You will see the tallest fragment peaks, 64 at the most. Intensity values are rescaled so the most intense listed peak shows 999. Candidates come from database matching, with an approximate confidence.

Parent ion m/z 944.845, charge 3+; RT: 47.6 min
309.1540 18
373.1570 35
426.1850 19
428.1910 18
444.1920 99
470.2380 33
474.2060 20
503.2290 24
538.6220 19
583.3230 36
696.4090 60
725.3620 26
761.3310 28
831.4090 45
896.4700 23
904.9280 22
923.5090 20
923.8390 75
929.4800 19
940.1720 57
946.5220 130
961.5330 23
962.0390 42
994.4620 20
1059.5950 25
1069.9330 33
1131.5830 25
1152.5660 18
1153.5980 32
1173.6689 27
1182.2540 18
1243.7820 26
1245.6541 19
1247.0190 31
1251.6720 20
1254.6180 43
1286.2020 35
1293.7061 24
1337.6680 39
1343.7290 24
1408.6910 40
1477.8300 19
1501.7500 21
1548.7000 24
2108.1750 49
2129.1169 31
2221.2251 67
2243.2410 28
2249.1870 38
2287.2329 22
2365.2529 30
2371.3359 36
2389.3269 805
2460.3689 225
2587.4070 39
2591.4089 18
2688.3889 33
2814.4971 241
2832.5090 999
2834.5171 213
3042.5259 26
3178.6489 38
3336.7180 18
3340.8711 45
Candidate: M[Oxidation]PQAPALWIETTAYALLHLLLHEGK, probability 0.65; or MP[Oxidation]QAPALWIETTAYALLHLLLHEGK, probability 0.20
Matched peaks, assuming the first: 2832.51 [precursor]; 2389.33 [y21]; 2460.37 [y22]; 444.19 [b4]; 2221.23 [y19]; 696.41 [y6]; 2108.18 [y18]; 1254.62 [b11]; 962.04 [y17^2+ iso1]; 1408.69 [b13-H2O]; 1337.67 [b12-H2O]; 583.32 [y5]; 2371.34 [y21-H2O]; 1286.20 [y23-NH3^2+]; 373.16 [b3]; 470.24 [y4]; 725.36 [b7]; 1343.73 [b24^2+]; 961.53 [y17^2+]; 896.47 [y16-NH3^2+]; 923.51 [precursor-CH4SO^3+]; 426.19 [b4-H2O]; 1477.83 [y13]; 309.15 [b3-CH4SO]

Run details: This sample is of Homo sapiens origin. The study asks which factors drive structural valve deterioration of bioprosthetic heart valves fixed with ethylene glycol diglycidyl ether (EGDE) instead of glutaraldehyde. Proteomes of EGDE-treated bioprosthetic valves explanted because of structural valve deterioration were compared with native aortic valves excised for calcific aortic valve disease. Proteins were cut into peptides with trypsin. The experiment used maXis as its mass spectrometer.